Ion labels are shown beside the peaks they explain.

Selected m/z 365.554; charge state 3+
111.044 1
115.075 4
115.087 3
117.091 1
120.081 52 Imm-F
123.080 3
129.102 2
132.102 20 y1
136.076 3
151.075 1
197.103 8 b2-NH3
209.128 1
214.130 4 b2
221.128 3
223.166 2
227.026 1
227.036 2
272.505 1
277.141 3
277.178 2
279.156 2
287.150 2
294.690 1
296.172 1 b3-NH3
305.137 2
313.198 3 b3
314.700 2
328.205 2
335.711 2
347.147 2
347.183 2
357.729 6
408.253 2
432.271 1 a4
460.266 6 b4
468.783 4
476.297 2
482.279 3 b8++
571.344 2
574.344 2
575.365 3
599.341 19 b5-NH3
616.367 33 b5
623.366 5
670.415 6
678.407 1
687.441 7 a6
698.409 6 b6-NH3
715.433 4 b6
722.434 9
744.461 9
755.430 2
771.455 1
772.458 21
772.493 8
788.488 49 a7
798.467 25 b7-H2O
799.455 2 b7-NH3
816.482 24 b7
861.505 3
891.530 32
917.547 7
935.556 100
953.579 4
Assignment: GRVFRVTFL, probability 99%
PTMs: none; Share of listed intensity explained: 49%; Backbone bonds with an ion: 7 of 8; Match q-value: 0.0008; Source protein: Adipocyte plasma membrane-associated protein (APMAP, Q9HDC9)

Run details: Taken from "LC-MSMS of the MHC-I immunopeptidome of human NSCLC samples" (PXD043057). The sample analysed here came from Homo sapiens. Conditions of this sample: material: lung tumor tissue; clinical group: non-small cell lung carcinoma; extract: MHC class I immunoprecipitation (W6/32), eluted peptides. The peptides were not produced by a protease digestion step. Instrument used: orbitrap.